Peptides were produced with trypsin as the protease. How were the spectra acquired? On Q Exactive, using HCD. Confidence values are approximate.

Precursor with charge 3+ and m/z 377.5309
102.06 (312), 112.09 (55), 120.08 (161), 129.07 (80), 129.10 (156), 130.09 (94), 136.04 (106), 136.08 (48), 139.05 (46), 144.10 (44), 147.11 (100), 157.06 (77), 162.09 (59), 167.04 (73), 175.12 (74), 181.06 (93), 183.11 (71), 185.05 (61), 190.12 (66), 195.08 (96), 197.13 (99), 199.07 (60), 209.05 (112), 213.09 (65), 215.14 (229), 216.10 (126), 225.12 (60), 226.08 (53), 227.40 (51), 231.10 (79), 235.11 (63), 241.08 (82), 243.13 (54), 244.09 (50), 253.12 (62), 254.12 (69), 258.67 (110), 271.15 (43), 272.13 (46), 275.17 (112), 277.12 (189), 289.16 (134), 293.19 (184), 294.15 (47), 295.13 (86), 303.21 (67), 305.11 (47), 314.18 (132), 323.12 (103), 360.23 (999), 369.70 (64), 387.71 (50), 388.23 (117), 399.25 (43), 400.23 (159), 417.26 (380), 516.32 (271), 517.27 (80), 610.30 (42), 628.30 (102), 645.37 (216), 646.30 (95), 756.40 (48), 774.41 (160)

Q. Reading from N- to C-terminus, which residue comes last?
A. Residue: lysine (K).

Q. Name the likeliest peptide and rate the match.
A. NEIEEVNRK
How sure: 99%

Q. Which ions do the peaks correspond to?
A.
Imm-E 102.06
Imm-R-NH3 112.09
y1-H2O 129.10
y1-NH3 130.09
y1 147.11
a2 216.10
b2-H2O 226.08
b2 244.09
y4^2 258.67
y2 303.21
y5-H2O^2 314.18
y6^2 387.71
y3-H2O 399.25
y3-NH3 400.23
y3 417.26
y4 516.32
y5 645.37
y6-H2O 756.40
y6 774.41

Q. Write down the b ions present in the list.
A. b2.